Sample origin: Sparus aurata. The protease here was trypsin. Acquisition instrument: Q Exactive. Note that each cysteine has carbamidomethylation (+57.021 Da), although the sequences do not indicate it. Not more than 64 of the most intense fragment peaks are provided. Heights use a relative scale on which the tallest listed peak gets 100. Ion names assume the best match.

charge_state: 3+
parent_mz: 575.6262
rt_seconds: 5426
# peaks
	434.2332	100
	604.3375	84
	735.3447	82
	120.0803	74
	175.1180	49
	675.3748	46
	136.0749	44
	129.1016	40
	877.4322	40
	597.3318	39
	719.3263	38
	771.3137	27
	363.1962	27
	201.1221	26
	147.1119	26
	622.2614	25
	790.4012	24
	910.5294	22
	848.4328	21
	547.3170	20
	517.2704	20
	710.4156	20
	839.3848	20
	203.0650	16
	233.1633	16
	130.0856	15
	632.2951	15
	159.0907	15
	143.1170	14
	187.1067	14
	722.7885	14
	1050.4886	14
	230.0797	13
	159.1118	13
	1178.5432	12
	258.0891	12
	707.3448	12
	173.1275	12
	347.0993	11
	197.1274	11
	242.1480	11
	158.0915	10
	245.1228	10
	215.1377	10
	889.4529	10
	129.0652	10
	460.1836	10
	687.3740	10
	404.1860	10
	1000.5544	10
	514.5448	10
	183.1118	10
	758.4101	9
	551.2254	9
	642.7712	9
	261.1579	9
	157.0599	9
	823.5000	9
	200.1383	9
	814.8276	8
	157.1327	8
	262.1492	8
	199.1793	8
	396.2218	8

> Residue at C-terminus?
Arginine, symbol R.

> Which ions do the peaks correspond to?
175.1180 -> y1, 262.1492 -> y2, 363.1962 -> y3, 434.2332 -> y4, 547.3170 -> y5, 604.3375 -> y6, 675.3748 -> y7, 790.4012 -> y8, 877.4322 -> y9, 551.2254 -> b4, 622.2614 -> b5, 735.3447 -> b6, 848.4328 -> b7, 1050.4886 -> b9, 1178.5432 -> b11, 158.0915 -> y1-NH3, 245.1228 -> y2-NH3, 129.0652 -> int AG, 173.1275 -> int IS-CO, 183.1118 -> int IS-H2O, 201.1221 -> int IS, 203.0650 -> int SD, 242.1480 -> int AGI, 347.0993 -> int CDA, 460.1836 -> int CDAL, 120.0803 -> imm(F)

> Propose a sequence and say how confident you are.
1. KFCDALISDAGIATSR, 99%

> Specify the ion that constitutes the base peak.
At m/z 434.2332 the ion is y4, which denotes the last 4 residues (ATSR), charge 1+.

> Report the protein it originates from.
PYD and CARD domain containing (LOC115567534, A0A671Y652), residues 24 to 39.